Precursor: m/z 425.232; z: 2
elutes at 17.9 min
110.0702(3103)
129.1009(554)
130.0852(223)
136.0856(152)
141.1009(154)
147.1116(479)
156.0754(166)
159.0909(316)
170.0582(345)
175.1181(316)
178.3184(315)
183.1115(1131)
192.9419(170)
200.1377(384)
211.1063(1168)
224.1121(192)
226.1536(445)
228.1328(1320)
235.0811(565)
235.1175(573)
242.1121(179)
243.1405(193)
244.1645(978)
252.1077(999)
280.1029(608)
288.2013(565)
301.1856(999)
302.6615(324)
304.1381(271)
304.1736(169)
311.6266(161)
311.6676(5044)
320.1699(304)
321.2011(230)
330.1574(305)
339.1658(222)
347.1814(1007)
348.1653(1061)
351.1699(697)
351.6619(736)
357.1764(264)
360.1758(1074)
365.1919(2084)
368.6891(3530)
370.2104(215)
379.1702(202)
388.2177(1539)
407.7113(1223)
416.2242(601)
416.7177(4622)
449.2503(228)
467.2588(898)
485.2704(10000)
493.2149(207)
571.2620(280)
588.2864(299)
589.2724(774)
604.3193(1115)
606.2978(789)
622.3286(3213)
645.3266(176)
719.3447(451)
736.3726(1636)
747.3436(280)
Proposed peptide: LNHPSGPK [99%]
PTMs: none | Theoretical neutral mass: 848.4505 Da | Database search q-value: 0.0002 | Peptide ends: one end was not made by the enzyme | Order not fixed by the main ion series: none
Fragment annotation:
110.0702(3103) = imm. H
129.1009(554) = y1-H2O
130.0852(223) = y1-NH3
136.0856(152) = ?
141.1009(154) = ?
147.1116(479) = y1
156.0754(166) = ?
159.0909(316) = ?
170.0582(345) = ?
175.1181(316) = ?
178.3184(315) = ?
183.1115(1131) = ?
192.9419(170) = ?
200.1377(384) = a2
211.1063(1168) = b2-NH3
224.1121(192) = int. NH-CO
226.1536(445) = y2-H2O
228.1328(1320) = b2
235.0811(565) = ?
235.1175(573) = int. HP
242.1121(179) = int. PSG
243.1405(193) = y5++
244.1645(978) = y2
252.1077(999) = int. NH
280.1029(608) = ?
288.2013(565) = ?
301.1856(999) = y3
302.6615(324) = y6-H2O++
304.1381(271) = ?
304.1736(169) = ?
311.6266(161) = ?
311.6676(5044) = y6++
320.1699(304) = ?
321.2011(230) = ?
330.1574(305) = ?
339.1658(222) = int. PSGP
347.1814(1007) = b3-H2O
348.1653(1061) = b3-NH3
351.1699(697) = ?
351.6619(736) = ?
357.1764(264) = ?
360.1758(1074) = y7-NH3++
365.1919(2084) = b3
368.6891(3530) = y7++
370.2104(215) = y4-H2O
379.1702(202) = int. HPSG
388.2177(1539) = y4
407.7113(1223) = ?
416.2242(601) = precursor-H2O++
416.7177(4622) = precursor-NH3++
449.2503(228) = ?
467.2588(898) = y5-H2O
485.2704(10000) = y5
493.2149(207) = ?
571.2620(280) = ?
588.2864(299) = b6-H2O
589.2724(774) = b6-NH3
604.3193(1115) = y6-H2O
606.2978(789) = b6
622.3286(3213) = y6
645.3266(176) = ?
719.3447(451) = y7-NH3
736.3726(1636) = y7
747.3436(280) = ?

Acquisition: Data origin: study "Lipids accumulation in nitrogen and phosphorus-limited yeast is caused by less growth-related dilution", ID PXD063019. The study covers Yarrowia lipolytica and Rhodotorula toruloides. Sample conditions: strain: IFO0880; material: cells; method: label-free data-dependent acquisition, Orbitrap Fusion Lumos. Digestion of the proteins employed trypsin. MS/MS fragmentation: HCD.